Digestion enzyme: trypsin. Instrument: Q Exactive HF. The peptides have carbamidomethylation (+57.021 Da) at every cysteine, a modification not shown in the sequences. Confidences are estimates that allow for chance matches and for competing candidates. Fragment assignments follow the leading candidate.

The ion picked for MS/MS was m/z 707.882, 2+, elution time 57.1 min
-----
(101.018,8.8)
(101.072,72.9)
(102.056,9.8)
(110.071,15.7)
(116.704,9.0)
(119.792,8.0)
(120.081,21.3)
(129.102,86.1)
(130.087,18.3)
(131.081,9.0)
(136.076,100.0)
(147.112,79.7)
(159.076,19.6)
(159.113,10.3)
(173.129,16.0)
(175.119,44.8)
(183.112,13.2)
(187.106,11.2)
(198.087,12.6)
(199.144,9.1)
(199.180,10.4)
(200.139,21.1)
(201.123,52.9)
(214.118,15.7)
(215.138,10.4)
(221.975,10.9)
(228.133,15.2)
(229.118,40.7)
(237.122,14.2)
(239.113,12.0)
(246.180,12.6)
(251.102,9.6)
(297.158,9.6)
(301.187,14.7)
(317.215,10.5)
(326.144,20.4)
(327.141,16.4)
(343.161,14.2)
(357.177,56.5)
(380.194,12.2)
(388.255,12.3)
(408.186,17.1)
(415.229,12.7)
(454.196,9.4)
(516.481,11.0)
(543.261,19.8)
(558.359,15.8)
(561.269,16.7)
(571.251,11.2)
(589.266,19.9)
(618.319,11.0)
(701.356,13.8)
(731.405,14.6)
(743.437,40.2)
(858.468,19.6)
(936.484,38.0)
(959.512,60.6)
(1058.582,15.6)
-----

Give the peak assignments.
101.072  Imm-Q
102.056  Imm-E
129.102  y1-H2O+
130.087  y1-NH3+
147.112  y1+
201.123  a2+
229.118  b2+
246.180  y2+
317.215  y3+
357.177  b3+
388.255  y4+
558.359  y6+
743.437  y8+
858.468  y9+
959.512  y10+
1058.582  y11+

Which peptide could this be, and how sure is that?
1) VEQVTDANGLAAVK, 99%